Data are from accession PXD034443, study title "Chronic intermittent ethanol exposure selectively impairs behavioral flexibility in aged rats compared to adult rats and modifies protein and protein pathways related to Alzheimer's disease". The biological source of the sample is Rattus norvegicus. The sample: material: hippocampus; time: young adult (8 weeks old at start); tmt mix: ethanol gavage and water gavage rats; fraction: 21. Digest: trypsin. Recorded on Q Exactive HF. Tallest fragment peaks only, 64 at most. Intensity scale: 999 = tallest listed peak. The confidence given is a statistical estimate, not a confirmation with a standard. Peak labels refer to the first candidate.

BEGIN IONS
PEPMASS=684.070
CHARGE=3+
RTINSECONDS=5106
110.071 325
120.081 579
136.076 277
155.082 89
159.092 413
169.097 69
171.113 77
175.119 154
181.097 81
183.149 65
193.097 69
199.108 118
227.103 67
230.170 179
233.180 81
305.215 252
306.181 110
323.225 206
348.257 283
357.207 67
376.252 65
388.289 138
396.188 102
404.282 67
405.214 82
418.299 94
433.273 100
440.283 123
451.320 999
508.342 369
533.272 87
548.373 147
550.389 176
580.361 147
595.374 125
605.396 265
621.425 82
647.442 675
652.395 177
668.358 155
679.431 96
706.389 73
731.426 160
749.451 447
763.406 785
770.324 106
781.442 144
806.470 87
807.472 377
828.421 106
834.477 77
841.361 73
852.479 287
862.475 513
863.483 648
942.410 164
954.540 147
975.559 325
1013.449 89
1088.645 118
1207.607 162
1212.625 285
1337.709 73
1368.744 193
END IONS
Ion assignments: 451.320 = y1, 508.342 = y2, 595.374 = y3, 652.395 = y4, 749.451 = y5, 806.470 = y6, 863.483 = y7, 433.273 = b2, 706.389 = b4, 763.406 = b5, 862.475 = b6, 975.559 = b7, 1088.645 = b8, 834.477 = a6, 155.082 = int. GP, 159.092 = Imm-W, 305.215 = intact tag
Top hit: [TMTpro]-GASWGVLLVGGPGSGK[TMTpro] - 99%
Mods: a TMTpro tag on the N-terminus and a TMTpro tag on K16; Calculated monoisotopic mass: 2049.1868 Da; Backbone bonds with an ion: 13 of 15; Protein's organism: Rattus norvegicus; Neutral mass: 2049.188 Da